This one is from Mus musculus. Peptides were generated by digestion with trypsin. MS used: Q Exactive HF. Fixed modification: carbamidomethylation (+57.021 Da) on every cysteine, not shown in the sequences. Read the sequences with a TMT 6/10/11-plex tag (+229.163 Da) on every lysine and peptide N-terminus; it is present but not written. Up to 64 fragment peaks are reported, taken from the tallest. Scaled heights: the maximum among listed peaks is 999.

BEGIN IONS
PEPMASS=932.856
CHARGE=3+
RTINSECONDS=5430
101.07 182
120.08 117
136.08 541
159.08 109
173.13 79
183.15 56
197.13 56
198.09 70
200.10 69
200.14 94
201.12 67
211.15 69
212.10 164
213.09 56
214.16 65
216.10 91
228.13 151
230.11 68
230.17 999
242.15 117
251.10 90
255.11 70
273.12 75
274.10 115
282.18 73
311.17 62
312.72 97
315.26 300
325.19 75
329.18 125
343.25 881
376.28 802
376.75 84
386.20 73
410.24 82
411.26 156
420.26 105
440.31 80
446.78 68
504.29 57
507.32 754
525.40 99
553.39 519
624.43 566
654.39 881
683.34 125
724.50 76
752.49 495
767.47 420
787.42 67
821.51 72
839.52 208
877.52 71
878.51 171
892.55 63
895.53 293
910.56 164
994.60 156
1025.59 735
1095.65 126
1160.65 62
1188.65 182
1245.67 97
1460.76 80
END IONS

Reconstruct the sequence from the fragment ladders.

The uncharged mass of the precursor at m/z 932.856 (3+) is 2795.546 Da.

We read the y series from the C-terminus, starting from water plus a proton (19.018):
y1 376.28: +357.26 = K(+229.16)
y2 507.32: +131.04 = M
y3 654.39: +147.07 = F
y4 767.47: +113.08 = L/I
y5 895.53: +128.06 = Q
y6 994.60: +99.07 = V
y7 1095.65: +101.05 = T
Step from the last y ion to MH+: 1700.90 = a gap (residues unknown)

b series, N-terminal end first, starting from the mass of a proton (1.007):
b1 343.25: +342.24 = L/I with the terminal +229.16
b2 440.31: +97.06 = P
b3 553.39: +113.08 = L/I
b4 624.43: +71.04 = A
b5 752.49: +128.06 = Q
b6 839.52: +87.03 = S
b7 910.56: +71.04 = A
b8 1025.59: +115.03 = D
b9 1188.65: +163.06 = Y
b10 1245.67: +57.02 = G
b12 1460.76: +215.09 = a gap, perhaps N + T, or Q + S

Between the cleavages of b 1460.76 and y 1095.65, by the precursor mass: 241.15 = a gap, perhaps L/I + Q

From these steps alone: LPLAQSADYG<gap 215.09><gap 241.15>TVQLFMK. Any L could be I.

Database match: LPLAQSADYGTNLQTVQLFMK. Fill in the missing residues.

215.09: TN, 215.091 by calculation
241.15: LQ, 241.143 by calculation
The whole peptide comes to 2795.530 Da, against 2795.546 measured.

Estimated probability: 0.99
Matched peaks: 230.17 cleaved tag, 343.25 b(1), 654.39 y(3), 376.28 y(1), 507.32 y(2), 1025.59 b(8), 624.43 b(4), 136.08 Imm-Y, 553.39 b(3), 752.49 b(5), 767.47 y(4), 315.26 a(1), 895.53 y(5), 839.52 b(6), 101.07 Imm-Q, 1188.65 b(9), 878.51 y(5)-NH3, 212.10 int. QT-H2O, 910.56 b(7), 994.60 y(6), 228.13 int. NL, 1095.65 y(7), 329.18 int. TNL, 242.15 int. LQ, 120.08 Imm-F, 274.10 int. SAD, 159.08 int. SA, 525.40 a(3), 1245.67 b(10), 200.14 int. NL-CO, 216.10 int. QS, 410.24 int. PLAQ, 440.31 b(2), 1460.76 b(12), 173.13 int. TV-CO, 724.50 a(5), 273.12 int. GTN, 386.20 int. GTNL, 282.18 int. PLA, 821.51 b(6)-H2O, 255.11 int. GTN-H2O, 198.09 int. QS-H2O, 200.10 int. AQ, 211.15 int. PL, 230.11 int. QT, 201.12 int. TV, 214.16 int. LQ-CO, 892.55 b(7)-H2O, 311.17 int. TNL-H2O, 1160.65 a(9), 183.15 int. PL-CO